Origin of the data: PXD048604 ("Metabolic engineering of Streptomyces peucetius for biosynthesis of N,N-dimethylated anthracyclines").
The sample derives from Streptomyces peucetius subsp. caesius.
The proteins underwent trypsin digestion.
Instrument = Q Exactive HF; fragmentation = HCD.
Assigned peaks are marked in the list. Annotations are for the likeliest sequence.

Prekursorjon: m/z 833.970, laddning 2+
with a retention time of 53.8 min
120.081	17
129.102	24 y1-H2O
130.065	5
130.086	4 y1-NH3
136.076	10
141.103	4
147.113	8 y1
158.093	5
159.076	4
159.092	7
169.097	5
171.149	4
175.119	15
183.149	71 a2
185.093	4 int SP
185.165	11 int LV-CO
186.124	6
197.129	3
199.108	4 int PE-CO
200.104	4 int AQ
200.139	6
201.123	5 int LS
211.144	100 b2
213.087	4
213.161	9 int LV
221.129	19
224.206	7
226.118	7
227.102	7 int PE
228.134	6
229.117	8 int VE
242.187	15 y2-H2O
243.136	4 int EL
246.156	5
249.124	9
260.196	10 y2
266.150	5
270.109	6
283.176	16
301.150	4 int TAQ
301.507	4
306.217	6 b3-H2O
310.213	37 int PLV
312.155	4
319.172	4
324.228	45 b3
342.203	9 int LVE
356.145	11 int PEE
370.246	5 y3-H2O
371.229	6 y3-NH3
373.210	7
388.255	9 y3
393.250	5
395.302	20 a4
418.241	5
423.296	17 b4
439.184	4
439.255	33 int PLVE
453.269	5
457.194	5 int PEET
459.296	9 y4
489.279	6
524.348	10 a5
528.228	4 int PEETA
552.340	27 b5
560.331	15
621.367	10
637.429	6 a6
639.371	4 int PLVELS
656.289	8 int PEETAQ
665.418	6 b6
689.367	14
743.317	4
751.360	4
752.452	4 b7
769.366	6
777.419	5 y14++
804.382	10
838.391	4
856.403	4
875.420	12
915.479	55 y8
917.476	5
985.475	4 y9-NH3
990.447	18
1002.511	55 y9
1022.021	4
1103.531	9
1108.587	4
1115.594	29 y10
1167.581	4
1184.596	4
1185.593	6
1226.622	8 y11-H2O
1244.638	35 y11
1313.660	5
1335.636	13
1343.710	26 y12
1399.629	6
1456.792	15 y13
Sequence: LPLVELSPEETAQLK
Match probability: 0.99
Molecular formula: C75H127N17O25
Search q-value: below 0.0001
Source protein: 4-hydroxy-tetrahydrodipicolinate synthase (dapA, A0ABY6ICP1)
Location: 275-289
Measured neutral mass: 1665.925 Da